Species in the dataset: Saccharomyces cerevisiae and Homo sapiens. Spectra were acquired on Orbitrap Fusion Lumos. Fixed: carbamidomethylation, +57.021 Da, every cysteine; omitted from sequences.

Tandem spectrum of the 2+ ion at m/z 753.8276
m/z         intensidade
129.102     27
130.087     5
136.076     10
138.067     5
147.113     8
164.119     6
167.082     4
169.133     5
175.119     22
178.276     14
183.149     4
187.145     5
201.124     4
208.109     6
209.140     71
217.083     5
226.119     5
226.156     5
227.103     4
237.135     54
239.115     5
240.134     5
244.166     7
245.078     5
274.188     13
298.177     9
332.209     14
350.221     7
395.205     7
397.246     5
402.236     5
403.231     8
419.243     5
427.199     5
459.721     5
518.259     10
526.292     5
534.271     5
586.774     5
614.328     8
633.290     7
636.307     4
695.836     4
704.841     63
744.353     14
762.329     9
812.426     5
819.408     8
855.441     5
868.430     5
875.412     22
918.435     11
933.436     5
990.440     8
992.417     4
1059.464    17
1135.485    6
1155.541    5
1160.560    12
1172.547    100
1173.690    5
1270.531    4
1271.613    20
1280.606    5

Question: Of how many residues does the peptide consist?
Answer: It has 12 residues.

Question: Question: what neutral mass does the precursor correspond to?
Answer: The value is 1505.641 Da, the product of (m/z − 1.00728) and 2.

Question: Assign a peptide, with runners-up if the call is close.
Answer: HVLS[Phospho]DLEDDEVR
Confidence: secure
Competing matches: n/a

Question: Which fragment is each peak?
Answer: 175.119 [y1] | 209.140 [a2] | 217.083 [internal ED-CO] | 237.135 [b2] | 245.078 [internal ED] | 274.188 [y2] | 332.209 [b3-H2O] | 350.221 [b3] | 403.231 [y3] | 419.243 [b4-H3PO4] | 518.259 [y4] | 534.271 [b5-H3PO4] | 586.774 [y10-H3PO4^2] | 633.290 [y5] | 636.307 [y11-H3PO4^2] | 704.841 [precursor-H3PO4^2] | 762.329 [y6] | 875.412 [y7] | 990.440 [y8] | 1059.464 [y9-H3PO4] | 1135.485 [b10-H3PO4] | 1172.547 [y10-H3PO4] | 1270.531 [y10] | 1271.613 [y11-H3PO4]

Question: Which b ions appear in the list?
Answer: b2 and b3.

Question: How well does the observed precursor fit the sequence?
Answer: Taking 753.8272 as the calculated m/z, the error equals +0.5 ppm.

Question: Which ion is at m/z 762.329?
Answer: The peak at m/z 762.329 is assigned to y6, which represents the last 6 residues (EDDEVR), charge 1+.

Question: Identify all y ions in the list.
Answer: y1, y2, y3, y4, y5, y6, y7, y8 and y10.